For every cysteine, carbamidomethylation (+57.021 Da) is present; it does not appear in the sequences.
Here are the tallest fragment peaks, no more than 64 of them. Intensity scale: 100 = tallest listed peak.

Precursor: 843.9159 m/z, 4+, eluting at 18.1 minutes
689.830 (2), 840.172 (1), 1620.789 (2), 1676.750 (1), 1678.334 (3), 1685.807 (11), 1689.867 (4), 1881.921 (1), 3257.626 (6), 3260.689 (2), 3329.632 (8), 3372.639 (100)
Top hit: [+43.0058]-DPNEKRDHMVLLEFVTAAGITHGMDELYK
Certainty: 15%
Other contenders: DPNEK[+43.0058]RDHMVLLEFVTAAGITHGMDELYK (prob. 10%); something else (prob. 75%)
Observed mass: 3371.634 Da
Fragment annotation (best match):
3372.639 parent
1620.789 b13
689.830 b11^2+
1881.921 y17

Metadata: The sample was prepared from Escherichia coli. Conditions of this sample: material: affinity-purified GFP-mCherry reporter protein; extract: trypsin and chymotrypsin digest. The peptides result from digestion with trypsin. Tandem mass spectra were obtained on timsTOF Pro.